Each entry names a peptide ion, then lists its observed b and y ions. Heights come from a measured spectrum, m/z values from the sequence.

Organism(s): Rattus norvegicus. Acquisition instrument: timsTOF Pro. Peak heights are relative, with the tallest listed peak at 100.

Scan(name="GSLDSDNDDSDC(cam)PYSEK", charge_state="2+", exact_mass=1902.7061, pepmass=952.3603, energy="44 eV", productMz=[276.155, 363.187, 373.172, 460.204, 526.251, 575.231, 623.304, 689.274, 783.334, 804.301, 898.361, 919.328, 985.393, 1100.420, 1121.386, 1215.447, 1281.417, 1329.490, 1444.517, 1531.549, 1646.576], y=[23, 41, 35, 28, 19, 39, 100, 27, 48, 55, 22, 22, 17, 27, 26, 41, 29, 17, 28, 4, 20], assignment=["y2", "y3", "b4", "b5", "y4", "b6", "y5", "b7", "y6", "b8", "y7", "b9", "y8", "y9", "b11", "y10", "b12", "y11", "y12", "y13", "y14"])

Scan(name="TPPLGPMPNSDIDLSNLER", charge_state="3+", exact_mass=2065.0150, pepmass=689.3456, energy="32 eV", productMz=[309.664, 423.719, 581.291, 618.321, 791.412, 829.396, 846.432, 905.455, 934.465, 959.516, 992.487, 1074.543, 1107.514, 1161.575, 1220.598], y=[74, 44, 30, 100, 10, 34, 51, 35, 32, 15, 58, 5, 10, 28, 5], assignment=["y5^2+", "y7^2+", "y10^2+", "y5", "b8", "y15^2+", "y7", "b9", "y17^2+", "y8", "b10", "y9", "b11", "y10", "b12"])

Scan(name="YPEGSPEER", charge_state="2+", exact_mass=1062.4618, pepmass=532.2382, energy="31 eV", productMz=[261.123, 304.162, 390.166, 433.204, 447.187, 530.257, 534.219, 617.289, 674.310, 760.315, 803.353, 900.406], y=[13, 15, 11, 12, 8, 28, 17, 29, 100, 18, 74, 25], assignment=["b2", "y2", "b3", "y3", "b4", "y4", "b5", "y5", "y6", "b7", "y7", "y8"])